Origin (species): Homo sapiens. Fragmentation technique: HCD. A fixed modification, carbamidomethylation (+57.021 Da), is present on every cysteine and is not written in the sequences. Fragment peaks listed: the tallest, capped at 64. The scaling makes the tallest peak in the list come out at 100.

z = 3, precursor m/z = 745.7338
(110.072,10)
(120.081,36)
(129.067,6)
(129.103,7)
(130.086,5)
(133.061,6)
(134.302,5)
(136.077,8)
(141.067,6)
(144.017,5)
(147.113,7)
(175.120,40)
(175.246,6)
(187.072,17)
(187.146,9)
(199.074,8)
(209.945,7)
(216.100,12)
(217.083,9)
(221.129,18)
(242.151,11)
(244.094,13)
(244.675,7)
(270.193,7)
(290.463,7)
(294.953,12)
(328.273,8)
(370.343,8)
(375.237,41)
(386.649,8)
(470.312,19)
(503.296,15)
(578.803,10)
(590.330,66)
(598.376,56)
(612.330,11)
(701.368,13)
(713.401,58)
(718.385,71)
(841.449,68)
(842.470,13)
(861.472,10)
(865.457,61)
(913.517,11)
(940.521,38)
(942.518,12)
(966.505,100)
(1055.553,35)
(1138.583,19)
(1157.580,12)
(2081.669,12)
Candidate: RLSLQDQVDTLTFQSQSLR - firm
Elemental formula: C95H159N29O33
Theoretical neutral mass: 2234.1655 Da
Precursor error: +6.3 ppm
Share of listed intensity explained: 76%
From protein: Microtubule-associated tumor suppressor candidate 2 (MTUS2, Q5JR59)
Species: Homo sapiens
Stretches of unproven order: R1-L2, S3-L4, S17-L18
Fragment assignments:
175.120,y1
375.237,y3
503.296,y4
590.330,y5
718.385,y6
865.457,y7
966.505,y8
270.193,b2
470.312,b4
598.376,b5
713.401,b6
841.449,b7
940.521,b8
1055.553,b9
578.803,b10^2
701.368,y6-NH3
1138.583,b10-H2O
199.074,internal-DT-H2O
216.100,internal-QS
217.083,internal-DT
242.151,internal-LQ
244.094,internal-QD
120.081,immonium F